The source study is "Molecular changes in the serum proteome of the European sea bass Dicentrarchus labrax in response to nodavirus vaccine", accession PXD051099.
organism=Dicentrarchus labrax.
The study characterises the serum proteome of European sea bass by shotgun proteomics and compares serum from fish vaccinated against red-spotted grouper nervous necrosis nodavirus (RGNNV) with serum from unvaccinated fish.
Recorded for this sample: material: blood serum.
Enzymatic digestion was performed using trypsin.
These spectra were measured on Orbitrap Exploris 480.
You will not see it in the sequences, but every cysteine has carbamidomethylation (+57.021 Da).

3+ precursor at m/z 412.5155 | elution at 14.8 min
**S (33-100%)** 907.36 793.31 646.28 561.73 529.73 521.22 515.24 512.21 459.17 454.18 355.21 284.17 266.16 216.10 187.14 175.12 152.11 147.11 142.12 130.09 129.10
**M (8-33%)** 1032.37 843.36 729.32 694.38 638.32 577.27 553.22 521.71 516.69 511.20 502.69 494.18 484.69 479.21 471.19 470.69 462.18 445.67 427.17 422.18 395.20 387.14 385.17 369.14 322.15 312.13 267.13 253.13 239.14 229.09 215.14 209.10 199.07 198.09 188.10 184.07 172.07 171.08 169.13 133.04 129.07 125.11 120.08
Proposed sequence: LTNNM(+15.99)MCAHK
Confidence: fairly confident
Formula: C48H82N16O16S3 | Mass error: -0.8 ppm | Matched intensity: 53% | Backbone bonds with an ion: 9 of 9 | Protein: trypsin (cfd, A0A8C4IE20) | Organism: Dicentrarchus labrax | Observed mass: 1234.525 Da | Residues whose order the peaks leave open: none
Peak identities: 187.14 (a_2), 147.11 (y_1), 646.28 (y_5), 129.10 (y_1-H2O), 515.24 (y_4), 284.17 (y_2), 454.18 (y_7^2+), 130.09 (y_1-NH3), 907.36 (y_7), 793.31 (y_6), 561.73 (y_9^2+), 266.16 (y_2-H2O), 355.21 (y_3), 529.73 (y_9-CH4SO^2+), 511.20 (y_8^2+), 843.36 (y_7-CH4SO), 215.14 (b_2), 729.32 (y_6-CH4SO), 479.21 (y_8-CH4SO^2+), 445.67 (y_7-NH3^2+), 502.69 (y_8-NH3^2+), 553.22 (y_9-NH3^2+), 133.04 (imm(C(cam))), 422.18 (y_7-CH4SO^2+)